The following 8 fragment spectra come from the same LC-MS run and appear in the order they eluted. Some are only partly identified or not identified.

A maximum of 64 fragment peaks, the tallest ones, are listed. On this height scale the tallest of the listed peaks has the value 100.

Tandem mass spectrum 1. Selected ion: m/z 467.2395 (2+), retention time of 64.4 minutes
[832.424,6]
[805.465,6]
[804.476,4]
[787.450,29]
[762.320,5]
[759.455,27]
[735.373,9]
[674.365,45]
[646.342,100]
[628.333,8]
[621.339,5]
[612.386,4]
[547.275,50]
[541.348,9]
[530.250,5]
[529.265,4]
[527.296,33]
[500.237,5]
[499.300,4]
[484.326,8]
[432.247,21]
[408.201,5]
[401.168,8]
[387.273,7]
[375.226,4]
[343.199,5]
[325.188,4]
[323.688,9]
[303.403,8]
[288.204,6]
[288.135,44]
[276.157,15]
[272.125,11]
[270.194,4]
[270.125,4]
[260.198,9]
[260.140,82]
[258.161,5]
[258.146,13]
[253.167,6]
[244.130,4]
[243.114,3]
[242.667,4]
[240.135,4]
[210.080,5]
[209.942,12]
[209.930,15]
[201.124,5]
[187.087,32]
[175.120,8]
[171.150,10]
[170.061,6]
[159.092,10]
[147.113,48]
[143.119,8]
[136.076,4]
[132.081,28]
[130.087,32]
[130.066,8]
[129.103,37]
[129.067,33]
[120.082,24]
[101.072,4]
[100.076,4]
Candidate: TWVN[Deamidated]GVEK
Confidence in the match: near certain, 99%
Modified residues: deamidation on N4
Peak annotations: y1-H2O at 129.103, y1-NH3 at 130.087, y1 at 147.113, W immonium at 159.092, y2-H2O at 258.146, a2 at 260.140, b2-H2O at 270.125, internal VN[Deamidated]G at 272.125, y2 at 276.157, b2 at 288.135, y3 at 375.226, internal N[Deamidated]GVE at 401.168, y7-NH3²⁺ at 408.201, y4 at 432.247, y5-H2O at 529.265, y5-NH3 at 530.250, y5 at 547.275, y6-H2O at 628.333, y6 at 646.342, y7 at 832.424

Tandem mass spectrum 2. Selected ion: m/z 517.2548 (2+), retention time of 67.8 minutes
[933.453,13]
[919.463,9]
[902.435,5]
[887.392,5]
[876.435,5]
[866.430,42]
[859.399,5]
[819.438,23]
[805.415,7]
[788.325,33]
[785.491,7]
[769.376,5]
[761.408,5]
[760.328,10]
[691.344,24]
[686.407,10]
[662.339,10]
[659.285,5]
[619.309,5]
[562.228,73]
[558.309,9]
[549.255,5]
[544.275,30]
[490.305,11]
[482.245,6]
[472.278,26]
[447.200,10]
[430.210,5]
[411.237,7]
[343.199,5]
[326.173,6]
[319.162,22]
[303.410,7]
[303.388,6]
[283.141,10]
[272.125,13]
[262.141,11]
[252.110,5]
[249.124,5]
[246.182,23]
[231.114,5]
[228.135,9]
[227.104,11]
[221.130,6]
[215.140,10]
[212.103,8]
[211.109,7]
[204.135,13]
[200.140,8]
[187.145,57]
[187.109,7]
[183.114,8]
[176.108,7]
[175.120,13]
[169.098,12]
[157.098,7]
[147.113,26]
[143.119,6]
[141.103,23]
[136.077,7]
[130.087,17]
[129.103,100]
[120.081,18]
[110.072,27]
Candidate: [Formyl]-RFDDPEVK
Confidence in the match: likely, 70%
Peak annotations: F immonium at 120.081, y1-H2O at 129.103, y1-NH3 at 130.087, y1 at 147.113, y2 at 246.182, internal PEV at 326.173, b3 at 447.200, y4 at 472.278, b4 at 562.228, b5 at 659.285, a6 at 760.328, b6 at 788.325, a7 at 859.399, b7 at 887.392

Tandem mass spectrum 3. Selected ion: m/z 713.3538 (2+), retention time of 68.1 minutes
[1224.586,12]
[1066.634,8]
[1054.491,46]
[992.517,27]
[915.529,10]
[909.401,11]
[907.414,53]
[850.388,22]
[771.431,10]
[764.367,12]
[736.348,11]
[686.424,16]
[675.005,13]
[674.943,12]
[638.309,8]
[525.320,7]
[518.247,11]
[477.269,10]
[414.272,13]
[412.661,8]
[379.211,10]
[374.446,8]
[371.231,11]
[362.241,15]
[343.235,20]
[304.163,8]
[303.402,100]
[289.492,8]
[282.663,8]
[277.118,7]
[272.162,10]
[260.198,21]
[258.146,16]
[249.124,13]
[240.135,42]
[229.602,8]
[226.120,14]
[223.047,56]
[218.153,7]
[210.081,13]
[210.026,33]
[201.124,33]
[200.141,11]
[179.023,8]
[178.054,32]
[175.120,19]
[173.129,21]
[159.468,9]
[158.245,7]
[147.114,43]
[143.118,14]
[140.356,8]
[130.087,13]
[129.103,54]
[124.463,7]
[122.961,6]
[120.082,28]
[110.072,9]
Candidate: VTGLFGGGSGDDKSK picked at isotope +1
Confidence in the match: very likely, 90%
Modified residues: none
Peak annotations: F immonium at 120.082, y1-H2O at 129.103, y1-NH3 at 130.087, y1 at 147.114, a2 at 173.129, b2 at 201.124, b3-H2O at 240.135, b3 at 258.146, internal TGL at 272.162, a4 at 343.235, y3 at 362.241, b4 at 371.231, y4 at 477.269, y7 at 736.348, y9 at 850.388, y10 at 907.414, y11 at 1054.491, y13 at 1224.586

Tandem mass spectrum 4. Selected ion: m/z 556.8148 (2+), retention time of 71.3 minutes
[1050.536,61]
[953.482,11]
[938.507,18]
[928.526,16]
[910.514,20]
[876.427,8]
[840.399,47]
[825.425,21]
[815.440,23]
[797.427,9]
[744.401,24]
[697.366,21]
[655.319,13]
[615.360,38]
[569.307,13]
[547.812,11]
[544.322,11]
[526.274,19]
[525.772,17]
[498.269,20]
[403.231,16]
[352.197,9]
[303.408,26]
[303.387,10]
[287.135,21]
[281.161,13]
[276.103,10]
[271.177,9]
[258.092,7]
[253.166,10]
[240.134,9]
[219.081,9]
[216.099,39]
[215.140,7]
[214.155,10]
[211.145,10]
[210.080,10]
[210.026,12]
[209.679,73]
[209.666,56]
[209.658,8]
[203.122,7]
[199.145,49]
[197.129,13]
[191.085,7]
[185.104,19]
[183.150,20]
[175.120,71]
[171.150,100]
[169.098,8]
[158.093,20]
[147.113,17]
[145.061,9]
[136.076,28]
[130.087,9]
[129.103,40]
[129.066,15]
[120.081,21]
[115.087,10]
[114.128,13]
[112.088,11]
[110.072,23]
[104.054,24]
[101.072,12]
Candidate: [Formyl]-RLAEAQQLR
Confidence in the match: very likely, 85%
Modified residues: formylation on the N-terminus
Peak annotations: Q immonium at 101.072, R-NH3 immonium at 112.088, y1-NH3 at 158.093, y1 at 175.120, b1 at 185.104, y2-NH3 at 271.177, b2-NH3 at 281.161, b3-NH3 at 352.197, b4 at 498.269, y4 at 544.322, p-H2O²⁺ at 547.812, b5 at 569.307, y5 at 615.360, b6 at 697.366, y6 at 744.401, y7-H2O at 797.427, y7 at 815.440, b7 at 825.425, y8-H2O at 910.514, y8 at 928.526, b8 at 938.507

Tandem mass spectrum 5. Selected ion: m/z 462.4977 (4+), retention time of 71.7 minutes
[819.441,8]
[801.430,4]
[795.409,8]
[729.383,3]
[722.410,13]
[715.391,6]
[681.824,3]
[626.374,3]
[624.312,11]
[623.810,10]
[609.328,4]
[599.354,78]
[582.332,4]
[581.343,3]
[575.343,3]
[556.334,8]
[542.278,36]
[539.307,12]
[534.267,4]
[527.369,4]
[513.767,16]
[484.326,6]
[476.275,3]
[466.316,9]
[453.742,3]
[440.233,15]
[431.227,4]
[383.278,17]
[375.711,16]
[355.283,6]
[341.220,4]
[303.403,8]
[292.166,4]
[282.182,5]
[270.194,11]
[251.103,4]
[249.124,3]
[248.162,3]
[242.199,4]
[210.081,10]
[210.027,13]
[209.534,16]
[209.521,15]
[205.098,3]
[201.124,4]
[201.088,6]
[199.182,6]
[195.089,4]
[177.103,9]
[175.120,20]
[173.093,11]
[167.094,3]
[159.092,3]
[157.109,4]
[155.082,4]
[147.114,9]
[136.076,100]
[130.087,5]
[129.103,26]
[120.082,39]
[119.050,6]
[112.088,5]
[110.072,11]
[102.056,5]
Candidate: RILTDYGFEGHPQRR picked at isotope +2
Confidence in the match: near certain, 99%
Modified residues: none
Peak annotations: E immonium at 102.056, H immonium at 110.072, R-NH3 immonium at 112.088, F immonium at 120.082, Y immonium at 136.076, y1-H2O at 157.109, internal GH-CO at 167.094, y1 at 175.120, internal GF-CO at 177.103, internal GH at 195.089, internal GF at 205.098, a2 at 242.199, b2 at 270.194, a3 at 355.283, y6²⁺ at 375.711, b3 at 383.278, y7-H2O²⁺ at 431.227, y7²⁺ at 440.233, b4-H2O at 466.316, b4 at 484.326, y8²⁺ at 513.767, y4-NH3 at 539.307, y9²⁺ at 542.278, y4 at 556.334, b5-H2O at 581.343, b5-NH3 at 582.332, b5 at 599.354, y10²⁺ at 623.810, y10²⁺ isotope at 624.312, b7-H2O at 801.430, b7 at 819.441

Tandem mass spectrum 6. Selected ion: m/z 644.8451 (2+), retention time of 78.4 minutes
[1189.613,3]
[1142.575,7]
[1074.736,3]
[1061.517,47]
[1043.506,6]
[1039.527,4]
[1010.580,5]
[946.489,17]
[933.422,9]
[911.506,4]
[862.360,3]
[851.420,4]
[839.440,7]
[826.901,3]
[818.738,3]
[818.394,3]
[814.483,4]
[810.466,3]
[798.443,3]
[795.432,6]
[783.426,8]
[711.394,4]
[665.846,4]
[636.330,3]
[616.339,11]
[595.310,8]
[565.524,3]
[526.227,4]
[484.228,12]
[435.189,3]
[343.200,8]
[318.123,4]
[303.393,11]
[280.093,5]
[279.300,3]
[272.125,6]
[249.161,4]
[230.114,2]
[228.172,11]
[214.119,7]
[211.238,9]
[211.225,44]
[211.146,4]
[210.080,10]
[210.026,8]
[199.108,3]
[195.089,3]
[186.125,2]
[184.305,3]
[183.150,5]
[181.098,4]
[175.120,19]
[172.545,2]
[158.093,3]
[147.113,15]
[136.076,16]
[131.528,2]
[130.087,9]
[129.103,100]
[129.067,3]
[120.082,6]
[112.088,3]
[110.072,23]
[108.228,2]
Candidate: VKDYGLTLTEK with a sodium ion in place of a proton (+21.982 Da) (unlocalised)
Confidence in the match: very likely, 90%
Peak annotations: y1-H2O at 129.103, y1-NH3 at 130.087, Y immonium at 136.076, y1 at 147.113, b2-NH3 at 211.146, b2 at 228.172, b3 at 343.200, y10²⁺ at 595.310, p-NH3²⁺ at 636.330, y7 at 783.426, y8 at 946.489, y9-H2O at 1043.506, y9 at 1061.517, b10 at 1142.575, y10 at 1189.613

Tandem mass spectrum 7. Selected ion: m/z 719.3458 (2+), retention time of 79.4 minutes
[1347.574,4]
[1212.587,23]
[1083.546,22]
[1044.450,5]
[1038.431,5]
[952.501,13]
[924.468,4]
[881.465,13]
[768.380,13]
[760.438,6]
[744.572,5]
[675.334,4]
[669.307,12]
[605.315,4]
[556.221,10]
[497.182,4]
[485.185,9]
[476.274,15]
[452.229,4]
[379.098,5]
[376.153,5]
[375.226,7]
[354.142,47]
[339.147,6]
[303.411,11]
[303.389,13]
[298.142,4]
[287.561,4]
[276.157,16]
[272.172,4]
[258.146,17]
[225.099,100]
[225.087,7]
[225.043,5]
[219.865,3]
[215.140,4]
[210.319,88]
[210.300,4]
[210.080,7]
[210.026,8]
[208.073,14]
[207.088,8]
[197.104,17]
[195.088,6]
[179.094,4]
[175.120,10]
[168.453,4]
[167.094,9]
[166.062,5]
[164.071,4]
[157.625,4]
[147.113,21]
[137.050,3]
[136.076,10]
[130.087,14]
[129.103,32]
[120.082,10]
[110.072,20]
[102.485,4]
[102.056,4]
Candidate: SHEMALYETVEK picked at isotope +1
Confidence in the match: near certain, 99%
Modified residues: none
Peak annotations: E immonium at 102.056, H immonium at 110.072, y1-H2O at 129.103, y1-NH3 at 130.087, Y immonium at 136.076, y1 at 147.113, a2 at 197.104, b2-H2O at 207.088, b2 at 225.099, y2-H2O at 258.146, y2 at 276.157, b3 at 354.142, y3 at 375.226, y4 at 476.274, b4 at 485.185, b5 at 556.221, y5 at 605.315, b6 at 669.307, y11²⁺ at 675.334, y6 at 768.380, y7 at 881.465, y8 at 952.501, b9-H2O at 1044.450, y9 at 1083.546, y10 at 1212.587

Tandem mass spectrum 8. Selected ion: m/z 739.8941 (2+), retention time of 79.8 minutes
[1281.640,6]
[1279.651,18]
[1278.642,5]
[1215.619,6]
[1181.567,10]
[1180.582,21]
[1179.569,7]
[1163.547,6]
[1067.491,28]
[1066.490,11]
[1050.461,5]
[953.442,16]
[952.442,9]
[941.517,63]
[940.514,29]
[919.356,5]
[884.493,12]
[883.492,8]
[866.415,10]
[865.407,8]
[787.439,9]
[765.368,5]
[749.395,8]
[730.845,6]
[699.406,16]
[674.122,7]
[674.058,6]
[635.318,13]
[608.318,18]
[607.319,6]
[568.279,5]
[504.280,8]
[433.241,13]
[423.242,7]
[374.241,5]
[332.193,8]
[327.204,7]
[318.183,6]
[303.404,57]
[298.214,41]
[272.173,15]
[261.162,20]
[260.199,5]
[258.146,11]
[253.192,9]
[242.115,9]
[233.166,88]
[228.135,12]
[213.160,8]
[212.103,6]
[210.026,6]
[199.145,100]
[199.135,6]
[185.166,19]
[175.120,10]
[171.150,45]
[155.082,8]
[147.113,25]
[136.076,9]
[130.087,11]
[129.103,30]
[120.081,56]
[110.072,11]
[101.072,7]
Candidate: VVVLNSTEMATNAK picked at isotope +2
Confidence in the match: near certain, 99%
Modified residues: none
Peak annotations: y1-H2O at 129.103, y1-NH3 at 130.087, y1 at 147.113, a2 at 171.150, b2 at 199.145, b3 at 298.214, internal VLN at 327.204, y3 at 332.193, y4 at 433.241, y5 at 504.280, y6 at 635.318, y8 at 865.407, y8 isotope at 866.415, y9 at 952.442, y9 isotope at 953.442, y10 at 1066.490, y10 isotope at 1067.491, y11 at 1179.569, y11 isotope at 1180.582, y12 at 1278.642, y12 isotope at 1279.651

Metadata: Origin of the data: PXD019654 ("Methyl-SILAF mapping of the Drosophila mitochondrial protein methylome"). Organism of origin: Drosophila melanogaster. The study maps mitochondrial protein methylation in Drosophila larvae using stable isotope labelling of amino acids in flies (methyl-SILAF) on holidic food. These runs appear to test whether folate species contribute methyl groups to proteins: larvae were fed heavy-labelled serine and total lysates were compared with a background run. Digestion: trypsin. The spectra were recorded with HCD fragmentation.